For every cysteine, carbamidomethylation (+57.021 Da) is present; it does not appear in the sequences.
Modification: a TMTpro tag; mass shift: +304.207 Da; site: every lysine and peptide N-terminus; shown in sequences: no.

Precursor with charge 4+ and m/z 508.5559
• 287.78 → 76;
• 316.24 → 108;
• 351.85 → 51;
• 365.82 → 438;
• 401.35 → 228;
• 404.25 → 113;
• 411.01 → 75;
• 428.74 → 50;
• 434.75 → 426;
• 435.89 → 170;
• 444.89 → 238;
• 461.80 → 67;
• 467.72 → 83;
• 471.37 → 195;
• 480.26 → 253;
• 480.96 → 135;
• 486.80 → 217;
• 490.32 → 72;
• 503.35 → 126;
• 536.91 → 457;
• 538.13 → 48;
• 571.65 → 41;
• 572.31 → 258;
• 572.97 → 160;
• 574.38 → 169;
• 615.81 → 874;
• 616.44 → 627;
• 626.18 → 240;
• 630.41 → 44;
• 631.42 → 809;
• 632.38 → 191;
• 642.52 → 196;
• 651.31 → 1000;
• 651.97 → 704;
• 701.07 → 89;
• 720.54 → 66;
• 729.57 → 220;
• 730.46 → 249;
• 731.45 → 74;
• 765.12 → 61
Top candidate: VVAGVASALAHKYH
Probability correct: 99%
Close rivals: n/a
Mods: only the fixed ones | Molecular formula: C81[13C]14H153N21[15N]4O23 | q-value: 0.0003 | Observed mass: 2030.194 Da
What each peak is: 615.81 (y8²⁺), 651.31 (y9²⁺ +A), 434.75 (y9³⁺), 701.07 (y10²⁺ +V), 467.72 (y10³⁺), 729.57 (y11²⁺ +G), 486.80 (y11³⁺), 765.12 (y12²⁺ +A), 404.25 (b1 +V), 503.35 (b2 +V), 574.38 (b3 +A), 631.42 (b4 +G), 730.46 (b5 +V), 536.91 (b9²⁺), 642.52 (y9-H2O²⁺), 720.54 (y11-H2O²⁺), 444.89 (b7²⁺ or y4²⁺), 480.26 (b8²⁺ or y5²⁺), 572.31 (y7²⁺ or b10²⁺), 632.38 (b4+i), 731.45 (b5+i)

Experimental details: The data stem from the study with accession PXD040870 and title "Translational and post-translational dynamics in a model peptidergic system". The sample was sourced from Rattus norvegicus. Experimental condition: strain: Sprague Dawley; material: supraoptic nucleus (neuronal cell bodies); group: treatments mixed within TMT plex: control and 48 h water deprivation; fraction: 13. Peptides were generated by digestion with trypsin. Fragmentation was carried out by CID, with Orbitrap Fusion Lumos as the instrument. Fragment m/z values are accurate only to about 0.5.